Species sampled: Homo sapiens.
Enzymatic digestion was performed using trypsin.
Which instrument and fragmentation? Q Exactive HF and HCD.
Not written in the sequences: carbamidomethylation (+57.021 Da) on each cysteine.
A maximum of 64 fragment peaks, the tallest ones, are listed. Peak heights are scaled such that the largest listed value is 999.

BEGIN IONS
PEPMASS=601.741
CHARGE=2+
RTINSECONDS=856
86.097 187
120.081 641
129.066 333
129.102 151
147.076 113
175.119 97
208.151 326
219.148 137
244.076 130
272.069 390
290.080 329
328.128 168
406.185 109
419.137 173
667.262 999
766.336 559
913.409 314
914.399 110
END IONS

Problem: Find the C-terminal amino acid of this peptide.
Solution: Arginine, R.

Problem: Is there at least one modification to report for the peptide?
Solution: No reportable modification.

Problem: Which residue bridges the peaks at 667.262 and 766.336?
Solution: Observed 99.074, residue mass 99.068, matched to valine (V).

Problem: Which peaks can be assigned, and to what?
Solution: y(5) (667.26), immonium F (120.08), y(6) (766.34), b(2)-H2O (272.07), b(2) (290.08), y(7) (913.41), b(3)-H2O (419.14), y(3) (406.19), y(1) (175.12)

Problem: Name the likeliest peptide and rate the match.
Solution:
1. ECFVCTACR, confident, 99%

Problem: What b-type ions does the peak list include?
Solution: b2.